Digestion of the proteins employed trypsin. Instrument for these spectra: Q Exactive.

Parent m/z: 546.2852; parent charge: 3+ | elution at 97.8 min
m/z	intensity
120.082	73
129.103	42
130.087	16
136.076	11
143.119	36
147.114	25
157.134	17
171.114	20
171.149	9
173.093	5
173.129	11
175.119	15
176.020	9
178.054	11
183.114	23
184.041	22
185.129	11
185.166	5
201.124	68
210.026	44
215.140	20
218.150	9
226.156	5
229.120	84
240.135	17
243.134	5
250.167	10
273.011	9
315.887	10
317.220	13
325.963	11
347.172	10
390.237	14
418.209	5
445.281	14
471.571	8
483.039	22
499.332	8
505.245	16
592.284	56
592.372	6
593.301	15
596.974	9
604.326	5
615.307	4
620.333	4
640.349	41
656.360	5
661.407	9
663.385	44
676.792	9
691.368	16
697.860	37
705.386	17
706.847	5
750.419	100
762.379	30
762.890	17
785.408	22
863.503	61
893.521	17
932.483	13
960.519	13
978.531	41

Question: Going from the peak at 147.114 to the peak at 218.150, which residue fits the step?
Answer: They sit 71.036 apart, and that matches alanine (A) (residue mass 71.037).

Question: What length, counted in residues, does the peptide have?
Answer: Length: 15 residues.

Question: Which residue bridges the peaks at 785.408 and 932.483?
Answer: Measured gap 147.075 versus residue mass 147.068: a match to phenylalanine (F).

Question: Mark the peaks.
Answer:
imm(F) 120.082
y1-H2O 129.103
y1-NH3 130.087
a2 143.119
y1 147.114
b2 171.114
y2-NH3 201.124
y2 218.150
y4 390.237
y8-NH3^2+ 418.209
b11-H2O^2+ 615.307
b6 656.360
y7 705.386
b7 785.408
b8 932.483

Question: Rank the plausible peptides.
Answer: AVEKVEEFISDATAK (secure, 99%)
Likely interfering peptide: LDLSAFQAVK [z=2] - b2 229.120, y3 317.220, y4 445.281, y6 663.385, y7 750.419, y8 863.503, y9 978.531